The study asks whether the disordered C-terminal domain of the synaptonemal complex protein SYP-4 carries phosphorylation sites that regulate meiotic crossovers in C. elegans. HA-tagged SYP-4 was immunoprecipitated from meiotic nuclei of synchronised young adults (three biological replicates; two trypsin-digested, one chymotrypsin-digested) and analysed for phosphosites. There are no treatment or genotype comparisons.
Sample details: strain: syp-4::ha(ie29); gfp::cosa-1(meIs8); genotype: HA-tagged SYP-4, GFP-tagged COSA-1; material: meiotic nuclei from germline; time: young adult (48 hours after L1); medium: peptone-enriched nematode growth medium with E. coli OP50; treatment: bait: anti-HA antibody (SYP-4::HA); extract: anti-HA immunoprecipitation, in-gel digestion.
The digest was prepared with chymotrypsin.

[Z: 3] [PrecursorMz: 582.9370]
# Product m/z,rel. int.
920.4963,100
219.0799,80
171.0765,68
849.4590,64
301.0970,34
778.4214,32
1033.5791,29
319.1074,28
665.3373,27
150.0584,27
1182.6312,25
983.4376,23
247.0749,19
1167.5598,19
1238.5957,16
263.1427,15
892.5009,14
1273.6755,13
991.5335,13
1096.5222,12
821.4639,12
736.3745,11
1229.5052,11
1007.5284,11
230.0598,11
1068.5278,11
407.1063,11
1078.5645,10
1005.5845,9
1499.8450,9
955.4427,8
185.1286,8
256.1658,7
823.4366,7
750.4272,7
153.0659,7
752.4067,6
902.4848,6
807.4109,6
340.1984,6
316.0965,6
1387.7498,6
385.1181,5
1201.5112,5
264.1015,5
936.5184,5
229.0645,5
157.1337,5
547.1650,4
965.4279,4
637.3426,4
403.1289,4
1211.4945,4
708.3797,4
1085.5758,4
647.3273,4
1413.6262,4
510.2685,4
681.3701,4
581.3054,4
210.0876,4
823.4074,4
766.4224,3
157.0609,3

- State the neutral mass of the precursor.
  Neutral mass = 3 × (m/z − 1.00728) = 1745.789 Da.

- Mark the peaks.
  150.0584 y1 +M
263.1427 y2 +L
1085.5758 y11
1182.6312 y12 +P
247.0749 b2 +DM
407.1063 b3 +C[Carbamidomethyl]
1229.5052 b12
1413.6262 b14 +IA
229.0645 b2-H2O
547.1650 b5-H2O
1211.4945 b12-H2O
219.0799 a2
1201.5112 a12
256.1658 int. IAA
301.0970 int. C[Carbamidomethyl]SA-H2O
319.1074 int. C[Carbamidomethyl]SA
340.1984 int. PGGK

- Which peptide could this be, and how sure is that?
  1) DMC[Carbamidomethyl]SAPGGKTSHIAALM [secure, 99%]

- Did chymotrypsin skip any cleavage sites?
  Missed cleavages: 1; C-terminal to L16.

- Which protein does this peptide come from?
  26S rRNA (cytosine-C(5))-methyltransferase nsun-1 (nsun-1, Q9TYV5), residues 311 to 327.